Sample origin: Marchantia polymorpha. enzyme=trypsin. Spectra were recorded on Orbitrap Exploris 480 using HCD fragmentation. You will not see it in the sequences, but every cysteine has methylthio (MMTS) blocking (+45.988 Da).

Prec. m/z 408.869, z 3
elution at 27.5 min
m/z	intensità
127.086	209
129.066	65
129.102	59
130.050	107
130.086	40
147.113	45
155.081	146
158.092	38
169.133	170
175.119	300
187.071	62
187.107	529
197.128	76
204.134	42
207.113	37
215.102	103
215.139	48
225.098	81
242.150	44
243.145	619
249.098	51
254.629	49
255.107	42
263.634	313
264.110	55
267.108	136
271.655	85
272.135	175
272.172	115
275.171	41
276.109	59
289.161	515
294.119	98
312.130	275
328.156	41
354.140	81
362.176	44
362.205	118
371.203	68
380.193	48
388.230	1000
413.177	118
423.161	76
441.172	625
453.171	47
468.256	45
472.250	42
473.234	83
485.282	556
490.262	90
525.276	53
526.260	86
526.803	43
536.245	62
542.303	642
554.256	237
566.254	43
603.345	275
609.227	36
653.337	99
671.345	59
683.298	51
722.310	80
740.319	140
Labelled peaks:
* 175.119 = y1 +R
* 289.161 = y2 +N
* 388.230 = y3 +V
* 485.282 = y4 +P
* 243.145 = y4++
* 542.303 = y5 +G
* 271.655 = y5++
* 671.345 = y6 +E
* 312.130 = b3 +SSH
* 441.172 = b4 +E
* 554.256 = b5 +L
* 683.298 = b6 +E
* 740.319 = b7 +G
* 158.092 = y1-NH3
* 272.135 = y2-NH3
* 371.203 = y3-NH3
* 468.256 = y4-NH3
* 525.276 = y5-NH3
* 653.337 = y6-H2O
* 294.119 = b3-H2O
* 423.161 = b4-H2O
* 536.245 = b5-H2O
* 722.310 = b7-H2O
* 413.177 = a4
* 526.260 = a5
* 127.086 = internal GP-CO
* 155.081 = internal GP
* 169.133 = internal PV-CO
* 187.071 = internal EG
* 197.128 = internal PV
* 225.098 = internal SH
* 249.098 = internal HE-H2O
* 267.108 = internal HE
* 354.140 = internal SHE
* 380.193 = internal HEL
First choice: SSHELEGPVNR 99%
Elemental formula: C50H81N17O19; Calculated mass: 1223.5895 Da; Share of listed intensity explained: 73%; Protein match: Peptidase C14 caspase domain-containing protein (AXG93_237s1000, A0A176VKF0); Neutral mass: 1223.585 Da; Order not fixed by the main ion series: S1-H3